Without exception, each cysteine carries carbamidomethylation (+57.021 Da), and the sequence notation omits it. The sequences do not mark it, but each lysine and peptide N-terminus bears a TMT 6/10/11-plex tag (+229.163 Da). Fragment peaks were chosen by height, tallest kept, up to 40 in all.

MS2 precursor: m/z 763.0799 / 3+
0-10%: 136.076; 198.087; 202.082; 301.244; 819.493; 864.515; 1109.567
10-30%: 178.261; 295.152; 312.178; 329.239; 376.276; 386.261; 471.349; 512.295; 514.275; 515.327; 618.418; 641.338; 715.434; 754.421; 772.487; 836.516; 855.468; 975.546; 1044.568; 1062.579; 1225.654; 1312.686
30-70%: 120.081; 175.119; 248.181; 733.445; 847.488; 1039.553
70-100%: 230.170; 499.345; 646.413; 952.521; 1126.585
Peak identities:
175.119 y1
312.178 y2
512.295 y4
641.338 y5
754.421 y6
855.468 y7
952.521 y8
1039.553 y9
1126.585 y10
1225.654 y11
1312.686 y12
329.239 b1
386.261 b2
499.345 b3
646.413 b4
733.445 b5
847.488 b6
975.546 b7
1062.579 b8
295.152 y2-NH3
1109.567 y10-NH3
715.434 b5-H2O
1044.568 b8-H2O
301.244 a1
471.349 a3
618.418 a4
819.493 a6
202.082 internal-SN
120.081 immonium F
230.170 whole tag
What it could be:
- VGIFSNQSVSSPTLETVHR, probability 99%
Elemental formula: C97[13C]4H164N27[15N]O32; Theoretical neutral mass: 2286.2171 Da; Neutral mass: 2286.218 Da

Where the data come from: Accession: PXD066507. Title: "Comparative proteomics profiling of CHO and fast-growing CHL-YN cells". In terms of species, the sample is from Cricetulus griseus. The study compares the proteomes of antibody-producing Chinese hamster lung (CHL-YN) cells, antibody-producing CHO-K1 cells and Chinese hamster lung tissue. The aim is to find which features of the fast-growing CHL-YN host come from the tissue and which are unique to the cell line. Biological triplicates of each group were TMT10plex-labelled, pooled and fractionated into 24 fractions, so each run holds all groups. Sample details: tmt channels: CHO-K1-IgG cells, CHL-YN-IgG cells, lung tissue (triplicates); fraction: 12. Protein digestion was performed with trypsin. The instrument was Orbitrap Fusion Lumos, and the fragmentation method was HCD.